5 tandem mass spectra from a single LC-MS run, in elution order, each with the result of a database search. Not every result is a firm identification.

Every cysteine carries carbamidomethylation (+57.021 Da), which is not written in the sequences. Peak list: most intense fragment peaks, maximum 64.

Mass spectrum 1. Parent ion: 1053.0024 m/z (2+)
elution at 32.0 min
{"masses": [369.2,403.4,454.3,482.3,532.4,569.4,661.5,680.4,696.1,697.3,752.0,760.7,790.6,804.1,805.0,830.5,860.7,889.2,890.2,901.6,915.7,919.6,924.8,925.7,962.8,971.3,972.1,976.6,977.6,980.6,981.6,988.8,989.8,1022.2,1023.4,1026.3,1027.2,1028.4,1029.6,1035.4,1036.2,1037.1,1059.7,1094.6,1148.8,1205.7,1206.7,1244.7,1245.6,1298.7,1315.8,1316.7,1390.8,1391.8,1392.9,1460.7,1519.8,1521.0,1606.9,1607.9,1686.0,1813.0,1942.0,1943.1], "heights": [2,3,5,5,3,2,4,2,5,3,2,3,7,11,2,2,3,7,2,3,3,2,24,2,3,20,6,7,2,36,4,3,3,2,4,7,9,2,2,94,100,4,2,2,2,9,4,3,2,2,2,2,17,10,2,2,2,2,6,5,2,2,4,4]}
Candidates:
1. QEAGISEGQGTAGEEEEKKK - 99%
Calculated monoisotopic mass: 2103.9920 Da | Precursor neutral mass: 2103.990 Da | Order not shown by the fragments: Q1-E2, G8-Q9, T11-A12
Ions assigned: 403.4: y3 +KKK | 532.4: y4 +E | 661.5: y5 +E | 790.6: y6 +E | 919.6: y7 +E | 976.6: y8 +G | 1148.8: y10 +TA | 1205.7: y11 +G | 1390.8: y13 +GQ | 696.1: y13^2+ | 1519.8: y14 +E | 1606.9: y15 +S | 804.1: y15^2+ | 860.7: y16^2+ +I | 889.2: y17^2+ +G | 924.8: y18^2+ +A | 901.6: y7-H2O | 369.2: b4-NH3 | 482.3: b5-NH3 | 569.4: b6-NH3 | 1298.7: b14-NH3 | 1813.0: b18-H2O | 1942.0: b19-NH3 | 971.3: b19-H2O^2+ | 977.6: y8 M+1 | 1206.7: y11 M+1 | 1391.8: y13 M+1 | 1521.0: y14 M+1 | 1607.9: y15 M+1 | 1943.1: b19-NH3 M+1

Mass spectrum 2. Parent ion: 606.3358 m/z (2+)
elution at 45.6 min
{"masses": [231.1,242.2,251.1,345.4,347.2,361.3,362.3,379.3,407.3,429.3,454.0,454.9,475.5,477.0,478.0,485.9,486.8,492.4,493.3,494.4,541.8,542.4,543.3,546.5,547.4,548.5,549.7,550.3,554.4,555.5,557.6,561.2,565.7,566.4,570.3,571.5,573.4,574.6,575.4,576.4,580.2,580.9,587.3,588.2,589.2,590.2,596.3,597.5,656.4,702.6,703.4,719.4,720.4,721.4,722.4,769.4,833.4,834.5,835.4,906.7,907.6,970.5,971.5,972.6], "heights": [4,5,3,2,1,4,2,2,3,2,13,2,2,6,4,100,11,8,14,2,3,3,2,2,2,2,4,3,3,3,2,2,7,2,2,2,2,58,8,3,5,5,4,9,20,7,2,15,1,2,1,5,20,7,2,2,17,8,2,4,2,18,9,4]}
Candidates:
1. LKHLNLGM(+15.99)NR - 98%
Calculated monoisotopic mass: 1210.6605 Da | Precursor neutral mass: 1210.657 Da | Order not shown by the fragments: L1-K2, N5-L6, G7-R10
Ions assigned: 493.3: y4 | 720.4: y6 +NL | 833.4: y7 +L | 970.5: y8 +H | 485.9: y8^2+ | 242.2: b2 +LK | 379.3: b3 +H | 492.4: b4 +L | 719.4: b6 +NL | 361.3: b3-H2O | 588.2: b5-H2O or y5-H2O | 597.5: precursor-H2O^2+ | 494.4: y4 M+1 | 721.4: y6 M+1 | 834.5: y7 M+1 | 971.5: y8 M+1

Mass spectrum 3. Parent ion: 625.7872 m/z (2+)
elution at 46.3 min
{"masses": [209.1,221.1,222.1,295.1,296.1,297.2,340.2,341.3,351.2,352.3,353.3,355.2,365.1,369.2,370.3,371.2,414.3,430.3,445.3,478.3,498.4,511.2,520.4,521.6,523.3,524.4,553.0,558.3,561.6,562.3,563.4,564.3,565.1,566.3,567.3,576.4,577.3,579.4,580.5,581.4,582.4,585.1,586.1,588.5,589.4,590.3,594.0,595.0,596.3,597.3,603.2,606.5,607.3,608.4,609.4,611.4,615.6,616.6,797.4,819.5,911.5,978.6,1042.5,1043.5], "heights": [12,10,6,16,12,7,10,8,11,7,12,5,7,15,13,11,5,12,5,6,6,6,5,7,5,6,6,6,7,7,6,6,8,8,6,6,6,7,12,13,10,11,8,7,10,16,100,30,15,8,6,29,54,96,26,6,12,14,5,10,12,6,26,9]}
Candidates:
1. AHMNSVLM(+15.99)GM(+15.99)K - 99%
Calculated monoisotopic mass: 1249.5617 Da | Precursor neutral mass: 1249.560 Da | Order not shown by the fragments: S5-V6, G9-K11
Ions assigned: 351.2: y3 +GM(+15.99)K | 498.4: y4 +M(+15.99) | 611.4: y5 +L | 797.4: y7 +SV | 911.5: y8 +N | 1042.5: y9 +M | 590.3: y10^2+ +H | 209.1: b2 +AH | 340.2: b3 +M | 523.3: b5-H2O | 616.6: precursor-H2O^2+ | 1043.5: y9 M+1

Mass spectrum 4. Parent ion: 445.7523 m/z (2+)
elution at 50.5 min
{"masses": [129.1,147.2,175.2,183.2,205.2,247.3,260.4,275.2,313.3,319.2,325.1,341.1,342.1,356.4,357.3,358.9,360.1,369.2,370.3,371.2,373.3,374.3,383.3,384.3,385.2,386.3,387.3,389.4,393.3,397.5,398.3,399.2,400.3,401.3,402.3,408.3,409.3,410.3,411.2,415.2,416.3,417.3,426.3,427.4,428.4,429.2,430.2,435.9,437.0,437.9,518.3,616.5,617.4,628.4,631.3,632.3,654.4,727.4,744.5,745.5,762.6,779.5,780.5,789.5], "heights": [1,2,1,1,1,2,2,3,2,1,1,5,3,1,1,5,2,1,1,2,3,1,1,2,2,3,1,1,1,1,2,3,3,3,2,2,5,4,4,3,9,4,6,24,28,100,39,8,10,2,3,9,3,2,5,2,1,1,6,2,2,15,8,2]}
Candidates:
1. TWTELLK - 55%
Precursor neutral mass: 889.490 Da
Ions assigned: 373.3: y3 +LLK | 518.3: b4 | 631.3: b5 +L | 744.5: b6 +L | 437.0: precursor-H2O^2+ | 374.3: y3 M+1 | 632.3: b5 M+1 | 745.5: b6 M+1

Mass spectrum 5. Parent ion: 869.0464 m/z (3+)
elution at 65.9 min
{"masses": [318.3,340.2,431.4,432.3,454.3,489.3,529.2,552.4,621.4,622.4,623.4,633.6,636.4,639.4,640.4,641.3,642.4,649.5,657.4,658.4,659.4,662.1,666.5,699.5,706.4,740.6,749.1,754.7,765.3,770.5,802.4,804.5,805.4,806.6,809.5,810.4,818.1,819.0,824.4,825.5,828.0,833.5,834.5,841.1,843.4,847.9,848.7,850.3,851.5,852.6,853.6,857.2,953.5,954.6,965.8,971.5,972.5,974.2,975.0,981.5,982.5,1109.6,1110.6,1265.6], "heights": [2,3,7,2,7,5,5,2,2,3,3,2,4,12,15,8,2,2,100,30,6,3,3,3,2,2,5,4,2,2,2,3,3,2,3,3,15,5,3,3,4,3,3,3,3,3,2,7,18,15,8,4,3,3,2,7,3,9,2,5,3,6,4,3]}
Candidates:
1. NPGTSTTPSQPNSAGVQDTEM(+15.99)GPCR - 90%
Calculated monoisotopic mass: 2604.1180 Da | Precursor neutral mass: 2604.117 Da | Order not shown by the fragments: N1-T7, P8-Q10, P11-A14, G15-Q17, D18-E20, G22-R25
Ions assigned: 489.3: y4 | 636.4: y5 +M(+15.99) | 981.5: y8 +DTE | 1265.6: y11 +GVQ | 818.1: y15^2+ | 974.2: y18^2+ +PSQ | 971.5: b10 | 657.4: b20^3+ | 825.5: b9-H2O | 953.5: b10-H2O | 972.5: b10 M+1 | 982.5: y8 M+1

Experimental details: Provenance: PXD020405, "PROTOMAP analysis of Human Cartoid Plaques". Sample organism: Homo sapiens. 100 µg protein extract separated on 10% SDS-PAGE; each lane cut into 22 bands, in-gel trypsin digestion; label-free LC-MS/MS on LTQ or LTQ Orbitrap Velos. Experimental condition: material: carotid atherosclerotic plaque tissue; clinical group: carotid atherosclerosis; method: SDS-PAGE in-gel tryptic digest, label-free LC-MS/MS; fraction: gel band 17. Cleavage enzyme: trypsin. Ions fragmented via CID. MS2 resolution: low (0.5 m/z tolerance).